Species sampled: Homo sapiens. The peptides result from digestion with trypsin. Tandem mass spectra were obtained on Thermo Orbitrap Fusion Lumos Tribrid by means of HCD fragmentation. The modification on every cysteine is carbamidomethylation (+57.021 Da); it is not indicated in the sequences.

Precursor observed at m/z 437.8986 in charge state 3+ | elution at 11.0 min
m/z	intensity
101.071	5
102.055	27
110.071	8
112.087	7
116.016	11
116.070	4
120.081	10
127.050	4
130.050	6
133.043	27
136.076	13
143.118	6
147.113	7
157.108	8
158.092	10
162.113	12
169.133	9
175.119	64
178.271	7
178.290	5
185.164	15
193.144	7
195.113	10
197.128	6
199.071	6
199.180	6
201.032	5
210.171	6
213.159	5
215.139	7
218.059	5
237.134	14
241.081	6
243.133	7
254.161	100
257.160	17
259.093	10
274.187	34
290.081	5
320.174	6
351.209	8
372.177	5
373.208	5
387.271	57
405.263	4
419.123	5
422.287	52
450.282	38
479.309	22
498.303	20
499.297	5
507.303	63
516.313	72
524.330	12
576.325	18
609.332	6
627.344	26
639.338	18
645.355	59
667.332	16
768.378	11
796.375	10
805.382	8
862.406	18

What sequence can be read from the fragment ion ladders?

Precursor record: m/z 437.8986 | charge 3+ | neutral mass 1310.674 Da.

The y series goes from the C-terminus, and its starting value is water plus a proton (19.018):
y1 175.119: +156.101 = R
y2 274.187: +99.068 = V
y3 387.271: +113.084 = L/I
y4 516.313: +129.042 = E
y5 645.355: +129.042 = E
y6 805.382: +160.027 = C(+57.02)
y7 862.406: +57.024 = G
Last y ion to whole peptide (MH+): 449.28 = residues not identified by this step

The b ladder begins at 1.007 (a proton) and is read from the N-terminus:
b2 254.161: +253.154 = tentatively P + R, order unknown
b3 351.209: +97.048 = P
b4 450.282: +99.073 = V
b5 507.303: +57.021 = G
b6 667.332: +160.029 = C(+57.02)
b7 796.375: +129.043 = E

So far the sequence reads <gap 253.154>PVGCEELVR, with masses in place of the unread parts. Any L could be I.

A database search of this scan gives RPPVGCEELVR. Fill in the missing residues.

- RP: calculated 253.154, observed 253.154
The peptide's calculated mass is 1310.677 Da.

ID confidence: 0.99
What each peak is: {"102.055": "immonium E", "112.087": "immonium R-17", "133.043": "immonium C(cam)", "157.108": "y1-18", "158.092": "y1-17", "169.133": "int(PV-28)", "175.119": "y1", "185.164": "int(LV-28)", "195.113": "int(PP)", "197.128": "int(PV)", "213.159": "int(LV)", "215.139": "int(EL-28)", "218.059": "int(GC)", "237.134": "b2-17", "241.081": "int(EE-18)", "243.133": "int(EL)", "254.161": "b2", "257.160": "y2-17", "259.093": "int(EE)", "274.187": "y2", "290.081": "int(CE)", "351.209": "b3", "372.177": "int(EEL)", "387.271": "y3", "419.123": "int(CEE)", "422.287": "a4", "450.282": "b4", "479.309": "a5", "498.303": "y4-18", "507.303": "b5", "516.313": "y4", "627.344": "y5-18", "639.338": "a6", "645.355": "y5", "667.332": "b6", "768.378": "a7", "796.375": "b7", "805.382": "y6", "862.406": "y7"}